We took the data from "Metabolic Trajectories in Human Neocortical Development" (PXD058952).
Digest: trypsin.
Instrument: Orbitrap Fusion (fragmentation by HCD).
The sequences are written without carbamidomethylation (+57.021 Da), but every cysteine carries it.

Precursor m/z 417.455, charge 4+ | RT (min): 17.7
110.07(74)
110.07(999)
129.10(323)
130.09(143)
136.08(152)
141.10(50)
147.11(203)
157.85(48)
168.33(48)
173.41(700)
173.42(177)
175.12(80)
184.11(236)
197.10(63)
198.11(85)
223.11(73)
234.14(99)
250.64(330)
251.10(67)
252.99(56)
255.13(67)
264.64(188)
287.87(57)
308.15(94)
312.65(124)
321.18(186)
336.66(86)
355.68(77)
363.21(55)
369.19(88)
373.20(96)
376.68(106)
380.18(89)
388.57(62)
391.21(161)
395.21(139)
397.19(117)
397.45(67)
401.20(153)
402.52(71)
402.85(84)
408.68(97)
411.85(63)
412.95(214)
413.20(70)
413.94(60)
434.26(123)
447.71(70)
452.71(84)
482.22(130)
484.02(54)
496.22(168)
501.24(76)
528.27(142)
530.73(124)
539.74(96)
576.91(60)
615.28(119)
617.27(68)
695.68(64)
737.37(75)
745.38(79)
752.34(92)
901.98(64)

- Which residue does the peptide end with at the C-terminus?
  Lysine (K)

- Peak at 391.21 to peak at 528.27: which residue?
  A gap of 137.06 fits histidine (H), residue mass 137.06.

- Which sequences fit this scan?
  RFSHSGSYSSHISSK
Confidence in the match: confident, 99%

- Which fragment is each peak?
  110.07 (H immonium), 129.10 (y1-H2O+), 130.09 (y1-NH3+), 136.08 (Y immonium), 147.11 (y1+), 223.11 (int(SY-CO)), 234.14 (y2+), 251.10 (int(SY)), 264.64 (b4++), 308.15 (b5++), 321.18 (y3+), 336.66 (b6++), 363.21 (a3+), 373.20 (y7++), 380.18 (b7++), 391.21 (b3+), 411.85 (b11+++), 412.95 (precursor-H2O++++), 413.20 (precursor-NH3++++), 434.26 (y4+), 452.71 (b8-H2O++), 496.22 (b9-H2O++), 528.27 (b4+), 539.74 (b10-H2O++), 617.27 (b11++), 745.38 (y7+), 752.34 (b14-NH3++)

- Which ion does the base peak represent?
  m/z 110.07 is labelled H immonium, which refers to the immonium ion of histidine.

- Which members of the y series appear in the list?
  y1, y2, y3, y4 and y7.